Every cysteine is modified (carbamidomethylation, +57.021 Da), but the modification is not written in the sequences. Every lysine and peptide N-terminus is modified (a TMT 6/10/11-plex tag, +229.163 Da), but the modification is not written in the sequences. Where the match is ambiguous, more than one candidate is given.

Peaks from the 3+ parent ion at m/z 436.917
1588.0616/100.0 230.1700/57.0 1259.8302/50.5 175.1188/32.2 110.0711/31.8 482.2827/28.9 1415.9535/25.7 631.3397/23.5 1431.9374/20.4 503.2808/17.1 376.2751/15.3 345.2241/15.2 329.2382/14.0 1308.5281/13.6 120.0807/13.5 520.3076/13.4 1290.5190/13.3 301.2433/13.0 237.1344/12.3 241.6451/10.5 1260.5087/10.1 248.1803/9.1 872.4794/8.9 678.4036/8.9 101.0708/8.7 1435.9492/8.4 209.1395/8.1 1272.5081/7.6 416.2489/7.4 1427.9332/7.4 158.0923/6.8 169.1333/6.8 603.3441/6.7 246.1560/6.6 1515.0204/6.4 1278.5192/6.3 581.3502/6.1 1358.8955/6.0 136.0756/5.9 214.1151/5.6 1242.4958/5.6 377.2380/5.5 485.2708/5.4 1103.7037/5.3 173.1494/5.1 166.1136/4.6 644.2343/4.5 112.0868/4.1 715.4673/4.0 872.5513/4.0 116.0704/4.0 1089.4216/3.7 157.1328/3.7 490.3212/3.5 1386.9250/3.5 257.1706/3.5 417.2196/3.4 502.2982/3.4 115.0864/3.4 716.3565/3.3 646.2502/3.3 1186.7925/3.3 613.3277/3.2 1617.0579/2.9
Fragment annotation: 101.07 Imm-Q | 110.07 Imm-H | 112.09 Imm-R-NH3 | 158.09 y1-NH3 | 175.12 y1 | 230.17 whole tag | 241.65 y4^2+ | 246.16 y2 | 345.22 y3 | 416.25 b1 | 482.28 y4 | 485.27 b2-H2O | 503.28 b2 | 581.35 y5 | 603.34 a3 | 613.33 b3-H2O | 631.34 b3 | 678.40 y6
Candidates:
- WSQPVHVAR	very high
Mods: only the fixed ones
Calculated mass: 1307.7301 Da
Explained intensity: 37%
Bonds covered: 8 of 8
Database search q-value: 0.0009
Protein match: Protein 4.2 (EPB42, P16452)
Residues: 205-213
Taxon: Homo sapiens
Precursor neutral mass: 1307.729 Da
Residues whose order the peaks leave open: none

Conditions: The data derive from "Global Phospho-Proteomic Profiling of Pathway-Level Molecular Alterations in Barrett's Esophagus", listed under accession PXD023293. Origin (species): Homo sapiens. Pilot study mapping proteome and phosphoproteome changes in Barrett's esophagus lesions versus paired adjacent normal squamous tissue and biopsies from non-Barrett's patients. Two cohorts of ten biopsies each (discovery, deeply fractionated; validation, shallow) were TMT-multiplexed, with phosphopeptide enrichment. Recorded for this sample: material: esophageal biopsy; multiplexed: Barrett's esophagus, paired adjacent normal and non-Barrett's control biopsies. The protease used was trypsin. MS/MS acquired on Q Exactive HF-X. Where isotope peaks gave a fragment's charge, it was converted to its singly charged m/z.